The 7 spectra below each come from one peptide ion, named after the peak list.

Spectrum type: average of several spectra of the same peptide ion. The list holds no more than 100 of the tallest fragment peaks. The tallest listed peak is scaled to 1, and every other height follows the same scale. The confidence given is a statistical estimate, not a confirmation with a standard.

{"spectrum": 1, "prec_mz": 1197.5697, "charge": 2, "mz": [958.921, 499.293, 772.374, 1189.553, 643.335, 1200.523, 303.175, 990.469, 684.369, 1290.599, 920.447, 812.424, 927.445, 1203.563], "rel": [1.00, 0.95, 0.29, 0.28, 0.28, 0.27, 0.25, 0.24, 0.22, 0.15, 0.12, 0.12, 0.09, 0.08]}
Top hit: TAQTLQEFAGGSFEDQGQPVAGR - 90%
Chemical formula: C102H156N30O37
Matched intensity: 62%
Peak identities:
  303.175 y3
  499.293 y5
  684.369 y7
  812.424 y8
  927.445 y9
  1203.563 y11
  1290.599 y12
  643.335 b6
  772.374 b7
  990.469 b9

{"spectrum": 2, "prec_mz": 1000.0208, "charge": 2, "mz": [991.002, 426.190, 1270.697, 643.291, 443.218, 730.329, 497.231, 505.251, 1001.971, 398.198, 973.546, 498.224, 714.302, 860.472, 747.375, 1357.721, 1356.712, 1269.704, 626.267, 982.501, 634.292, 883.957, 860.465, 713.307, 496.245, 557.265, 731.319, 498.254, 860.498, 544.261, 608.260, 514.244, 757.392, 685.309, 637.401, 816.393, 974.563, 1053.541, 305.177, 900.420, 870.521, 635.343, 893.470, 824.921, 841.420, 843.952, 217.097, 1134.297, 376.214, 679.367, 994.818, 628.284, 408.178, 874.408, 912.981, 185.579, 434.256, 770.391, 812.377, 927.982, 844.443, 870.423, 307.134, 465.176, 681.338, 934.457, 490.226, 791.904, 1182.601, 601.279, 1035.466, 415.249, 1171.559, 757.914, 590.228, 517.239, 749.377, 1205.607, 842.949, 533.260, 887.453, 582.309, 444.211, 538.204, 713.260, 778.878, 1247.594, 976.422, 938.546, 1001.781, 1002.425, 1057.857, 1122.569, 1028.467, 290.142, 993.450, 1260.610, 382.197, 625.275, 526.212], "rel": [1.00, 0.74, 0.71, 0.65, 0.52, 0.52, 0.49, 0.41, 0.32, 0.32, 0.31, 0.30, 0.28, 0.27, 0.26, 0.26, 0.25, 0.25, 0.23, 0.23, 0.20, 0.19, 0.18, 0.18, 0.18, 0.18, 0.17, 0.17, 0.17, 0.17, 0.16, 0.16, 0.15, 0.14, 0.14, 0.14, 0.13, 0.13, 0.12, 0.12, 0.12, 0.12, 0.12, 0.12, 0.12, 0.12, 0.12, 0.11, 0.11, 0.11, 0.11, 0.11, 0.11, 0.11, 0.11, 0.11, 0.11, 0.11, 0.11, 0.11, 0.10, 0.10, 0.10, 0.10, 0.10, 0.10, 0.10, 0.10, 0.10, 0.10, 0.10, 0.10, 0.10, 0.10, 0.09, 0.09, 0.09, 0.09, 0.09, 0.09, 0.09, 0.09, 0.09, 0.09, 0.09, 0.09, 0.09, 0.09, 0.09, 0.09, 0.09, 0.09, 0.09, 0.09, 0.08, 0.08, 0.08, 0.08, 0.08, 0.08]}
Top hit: QSNLAESPAQLLLEEASAK - 99%
Chemical formula: C85H143N23O32
Matched intensity: 45%
Peak identities:
  305.177 y3
  376.214 y4
  505.251 y5
  634.292 y6
  747.375 y7
  860.472 y8
  973.546 y9
  1269.704 y12
  635.343 y12 2+
  1356.712 y13
  443.218 b4
  514.244 b5
  643.291 b6
  730.329 b7
  770.391 y15-NH3 2+
  883.957 y17-NH3 2+
  426.190 b4-NH3
  496.245 b5-H2O
  497.231 b5-NH3
  625.275 b6-H2O
  626.267 b6-NH3
  713.307 b7-NH3
  991.002 precursor-H2O 2+
  974.563 y9 13C
  1357.721 y13 13C

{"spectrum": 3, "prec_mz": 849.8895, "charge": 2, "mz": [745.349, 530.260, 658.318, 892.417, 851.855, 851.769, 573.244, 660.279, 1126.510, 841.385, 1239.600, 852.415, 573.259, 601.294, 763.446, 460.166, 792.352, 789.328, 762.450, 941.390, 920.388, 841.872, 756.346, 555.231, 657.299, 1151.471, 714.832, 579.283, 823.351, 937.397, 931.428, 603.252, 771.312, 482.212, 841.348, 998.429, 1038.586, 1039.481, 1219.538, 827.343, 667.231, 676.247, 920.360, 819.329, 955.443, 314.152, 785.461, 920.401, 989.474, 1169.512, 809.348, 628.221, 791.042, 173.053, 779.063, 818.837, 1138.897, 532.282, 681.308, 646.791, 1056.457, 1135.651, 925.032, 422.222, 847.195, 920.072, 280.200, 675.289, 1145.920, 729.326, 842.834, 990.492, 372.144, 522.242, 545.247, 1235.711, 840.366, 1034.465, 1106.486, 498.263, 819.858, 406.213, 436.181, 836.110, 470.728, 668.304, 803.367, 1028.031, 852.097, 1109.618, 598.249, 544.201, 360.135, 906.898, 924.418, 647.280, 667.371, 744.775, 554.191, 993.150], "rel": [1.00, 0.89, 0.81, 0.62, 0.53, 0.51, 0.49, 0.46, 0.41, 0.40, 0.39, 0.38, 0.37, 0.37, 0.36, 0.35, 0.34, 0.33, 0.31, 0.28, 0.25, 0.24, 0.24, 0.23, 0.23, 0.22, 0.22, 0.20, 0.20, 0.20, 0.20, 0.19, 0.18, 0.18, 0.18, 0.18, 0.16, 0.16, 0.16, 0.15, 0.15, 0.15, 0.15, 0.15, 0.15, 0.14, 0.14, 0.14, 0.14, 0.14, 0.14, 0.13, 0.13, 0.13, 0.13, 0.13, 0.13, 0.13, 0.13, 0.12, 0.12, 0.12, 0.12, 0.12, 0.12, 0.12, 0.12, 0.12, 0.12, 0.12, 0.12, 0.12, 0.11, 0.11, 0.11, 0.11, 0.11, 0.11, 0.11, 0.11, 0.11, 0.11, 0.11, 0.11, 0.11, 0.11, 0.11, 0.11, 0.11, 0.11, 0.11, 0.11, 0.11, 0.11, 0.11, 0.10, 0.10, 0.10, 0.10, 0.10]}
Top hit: SDAGELSFFSGAPGNSR - 99%
Chemical formula: C72H107N21O27
Matched intensity: 34%
Peak identities:
  530.260 y5
  601.294 y6
  658.318 y7
  745.349 y8
  892.417 y9
  1039.481 y10
  1126.510 y11
  1239.600 y12
  460.166 b5
  573.244 b6
  660.279 b7
  1169.512 b12
  555.231 b6-H2O
  789.328 b8-H2O
  1151.471 b12-H2O
  545.247 a6

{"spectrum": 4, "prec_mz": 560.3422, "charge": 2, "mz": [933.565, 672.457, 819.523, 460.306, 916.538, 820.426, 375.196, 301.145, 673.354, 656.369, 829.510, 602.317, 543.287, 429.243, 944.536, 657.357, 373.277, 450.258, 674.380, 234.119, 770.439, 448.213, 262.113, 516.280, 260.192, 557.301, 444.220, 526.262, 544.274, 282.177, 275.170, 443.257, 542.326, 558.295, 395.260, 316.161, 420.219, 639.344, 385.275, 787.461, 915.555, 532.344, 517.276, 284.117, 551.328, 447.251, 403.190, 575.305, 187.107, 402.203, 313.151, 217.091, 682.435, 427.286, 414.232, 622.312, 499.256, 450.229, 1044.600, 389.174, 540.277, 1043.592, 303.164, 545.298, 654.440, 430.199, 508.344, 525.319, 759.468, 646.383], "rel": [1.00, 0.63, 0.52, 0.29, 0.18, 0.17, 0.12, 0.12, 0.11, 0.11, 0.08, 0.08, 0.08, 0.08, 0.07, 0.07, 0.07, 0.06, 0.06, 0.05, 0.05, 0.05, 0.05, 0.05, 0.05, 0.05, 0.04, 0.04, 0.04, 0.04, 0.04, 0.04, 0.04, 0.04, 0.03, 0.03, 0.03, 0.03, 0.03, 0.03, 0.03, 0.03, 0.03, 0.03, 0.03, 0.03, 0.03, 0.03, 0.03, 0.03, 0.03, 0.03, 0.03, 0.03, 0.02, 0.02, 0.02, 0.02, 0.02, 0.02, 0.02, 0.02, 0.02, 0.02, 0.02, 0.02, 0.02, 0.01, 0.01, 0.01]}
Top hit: SVNFLVSLLK - 99%
Chemical formula: C53H90N12O14
Matched intensity: 64%
Peak identities:
  260.192 y2
  373.277 y3
  460.306 y4
  672.457 y6
  819.523 y7
  933.565 y8
  187.107 b2
  301.145 b3
  448.213 b4
  654.440 y6-H2O
  915.555 y8-H2O
  916.538 y8-NH3
  284.117 b3-NH3
  430.199 b4-H2O
  543.287 b5-H2O
  544.274 b5-NH3
  420.219 a4
  551.328 precursor-H2O 2+
  234.119 internal NF-CO
  262.113 internal NF
  375.196 internal NFL
  447.251 internal FLVS

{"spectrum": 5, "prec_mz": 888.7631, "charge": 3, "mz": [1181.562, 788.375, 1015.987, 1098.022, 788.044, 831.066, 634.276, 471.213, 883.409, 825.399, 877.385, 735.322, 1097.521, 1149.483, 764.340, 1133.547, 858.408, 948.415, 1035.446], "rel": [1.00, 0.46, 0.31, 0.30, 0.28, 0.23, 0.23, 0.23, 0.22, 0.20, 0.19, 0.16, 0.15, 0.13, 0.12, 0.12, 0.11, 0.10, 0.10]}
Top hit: SSQPAYTSKPQLVQNSANTQEEEK - 90%
Chemical formula: C111H178N32O44
Matched intensity: 78%
Peak identities:
  877.385 y7
  948.415 y8
  1035.446 y9
  1149.483 y10
  1015.987 y18 2+
  1097.521 y19 2+
  1181.562 y21 2+
  788.044 y21 3+
  471.213 b5
  634.276 b6
  735.322 b7
  788.375 y21 3+ 13C
  1098.022 y19 2+ 13C

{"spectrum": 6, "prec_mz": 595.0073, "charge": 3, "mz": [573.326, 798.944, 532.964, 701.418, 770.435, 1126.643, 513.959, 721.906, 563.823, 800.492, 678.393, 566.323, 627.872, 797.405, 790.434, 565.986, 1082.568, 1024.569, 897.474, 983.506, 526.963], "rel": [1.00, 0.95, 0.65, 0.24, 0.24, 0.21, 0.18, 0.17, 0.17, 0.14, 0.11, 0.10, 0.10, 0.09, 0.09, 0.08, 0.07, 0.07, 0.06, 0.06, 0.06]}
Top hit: SVGPSTKPTQVKPSTLR - 99%
Chemical formula: C77H135N23O25
Matched intensity: 94%
Peak identities:
  573.326 y5
  701.418 y6
  800.492 y7
  1126.643 y10
  563.823 y10 2+
  627.872 y11 2+
  678.393 y12 2+
  721.906 y13 2+
  770.435 y14 2+
  513.959 y14 3+
  798.944 y15 2+
  532.964 y15 3+
  565.986 y16 3+
  983.506 b10
  1082.568 b11
  790.434 y15-NH3 2+
  566.323 y16 3+ 13C

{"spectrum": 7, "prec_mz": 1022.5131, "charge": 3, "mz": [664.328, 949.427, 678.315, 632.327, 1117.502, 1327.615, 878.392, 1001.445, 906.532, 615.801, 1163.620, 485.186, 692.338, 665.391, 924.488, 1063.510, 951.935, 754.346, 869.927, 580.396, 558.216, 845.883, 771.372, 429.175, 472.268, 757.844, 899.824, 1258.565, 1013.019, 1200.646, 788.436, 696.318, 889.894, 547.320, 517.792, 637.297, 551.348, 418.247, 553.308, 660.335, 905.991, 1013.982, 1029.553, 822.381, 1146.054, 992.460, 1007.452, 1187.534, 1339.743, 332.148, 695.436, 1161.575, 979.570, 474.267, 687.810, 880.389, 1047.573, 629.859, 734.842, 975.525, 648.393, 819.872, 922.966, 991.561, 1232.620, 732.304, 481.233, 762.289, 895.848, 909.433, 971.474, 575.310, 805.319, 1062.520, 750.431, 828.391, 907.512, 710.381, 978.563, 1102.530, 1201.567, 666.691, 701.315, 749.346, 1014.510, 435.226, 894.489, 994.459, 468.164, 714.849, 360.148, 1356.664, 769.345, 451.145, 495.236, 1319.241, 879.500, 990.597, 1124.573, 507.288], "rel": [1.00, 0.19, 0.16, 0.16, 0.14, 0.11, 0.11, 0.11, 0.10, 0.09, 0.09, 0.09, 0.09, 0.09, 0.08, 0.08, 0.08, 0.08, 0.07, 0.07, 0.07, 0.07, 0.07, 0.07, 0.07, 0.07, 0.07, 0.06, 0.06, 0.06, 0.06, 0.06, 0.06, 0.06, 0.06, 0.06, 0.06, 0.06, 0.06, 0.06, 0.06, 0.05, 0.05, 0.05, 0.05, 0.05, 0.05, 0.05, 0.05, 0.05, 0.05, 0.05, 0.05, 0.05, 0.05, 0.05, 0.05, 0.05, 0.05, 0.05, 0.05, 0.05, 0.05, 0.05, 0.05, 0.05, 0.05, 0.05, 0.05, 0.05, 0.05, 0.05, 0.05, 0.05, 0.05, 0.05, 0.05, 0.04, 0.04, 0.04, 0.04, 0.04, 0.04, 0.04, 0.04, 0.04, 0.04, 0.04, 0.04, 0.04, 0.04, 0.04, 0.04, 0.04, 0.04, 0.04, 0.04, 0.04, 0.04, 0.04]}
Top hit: QAGVPVIGLAAGEPDFDTPPAIAEAGM[+15.9949]DAIR - 90%
Chemical formula: C134H213N35O45S
Matched intensity: 38%
Peak identities:
  474.267 y4
  678.315 y6
  749.346 y7
  878.392 y8
  949.427 y9
  1062.520 y10
  615.801 y12 2+
  1327.615 y13
  664.328 y13 2+
  714.849 y14 2+
  845.883 y16 2+
  951.935 y18 2+
  665.391 b7
  906.532 b10
  1163.620 b13
  732.304 y7-NH3
  632.327 y13-CH4SO 2+
  1007.452 y19-H2O 2+
  435.226 b5-H2O
  360.148 internal PDF
  551.348 internal PVIGLA

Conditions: The sample is from Zea mays. Ions fragmented via CID.